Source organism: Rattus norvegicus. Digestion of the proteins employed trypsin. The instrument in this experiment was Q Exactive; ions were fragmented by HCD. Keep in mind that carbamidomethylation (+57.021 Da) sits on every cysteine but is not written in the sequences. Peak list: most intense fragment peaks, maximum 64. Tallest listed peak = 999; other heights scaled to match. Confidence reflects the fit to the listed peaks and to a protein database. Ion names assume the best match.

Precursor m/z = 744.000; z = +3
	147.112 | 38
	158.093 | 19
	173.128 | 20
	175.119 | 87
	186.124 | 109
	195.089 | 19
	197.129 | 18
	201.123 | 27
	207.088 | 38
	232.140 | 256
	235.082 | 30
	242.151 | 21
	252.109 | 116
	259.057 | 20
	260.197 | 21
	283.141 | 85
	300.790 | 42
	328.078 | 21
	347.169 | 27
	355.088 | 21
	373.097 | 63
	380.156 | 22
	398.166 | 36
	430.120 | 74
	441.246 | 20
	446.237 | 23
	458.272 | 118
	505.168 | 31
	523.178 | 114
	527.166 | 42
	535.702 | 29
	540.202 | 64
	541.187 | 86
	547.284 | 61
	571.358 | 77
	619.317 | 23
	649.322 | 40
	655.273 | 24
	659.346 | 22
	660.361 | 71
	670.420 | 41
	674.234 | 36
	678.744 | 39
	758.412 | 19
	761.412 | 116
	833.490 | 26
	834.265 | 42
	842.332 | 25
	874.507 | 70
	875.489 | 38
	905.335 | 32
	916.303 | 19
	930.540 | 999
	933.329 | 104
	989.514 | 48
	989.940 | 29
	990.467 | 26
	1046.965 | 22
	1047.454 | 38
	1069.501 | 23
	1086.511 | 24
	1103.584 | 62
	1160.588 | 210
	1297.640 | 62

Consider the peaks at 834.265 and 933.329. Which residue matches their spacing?
Delta = 99.064; match: valine (V) (residue mass 99.068).

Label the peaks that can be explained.
232.14 = y2, 1160.59 = y11, 761.41 = y7, 252.11 = b2, 933.33 = b7, 175.12 = y1, 660.36 = y6, 874.51 = y8, 1297.64 = y12, 1103.58 = y10, 547.28 = y5, 989.51 = y9, 527.17 = b4, 834.27 = b6, 649.32 = y12++, 678.74 = b11++, 674.23 = b5, 905.34 = a7, 235.08 = b2-NH3, 989.94 = y17++, 535.70 = b8++, 347.17 = y3, 446.24 = y4, 1046.97 = y18++, 916.30 = b7-NH3, 158.09 = y1-NH3

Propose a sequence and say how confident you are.
HNCDFCVHGNDITLTVDGR
Assignment confidence: very high

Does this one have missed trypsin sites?
No.

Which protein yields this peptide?
Ethanolamine-phosphate cytidylyltransferase (Pcyt2, O88637), residues 105 to 123.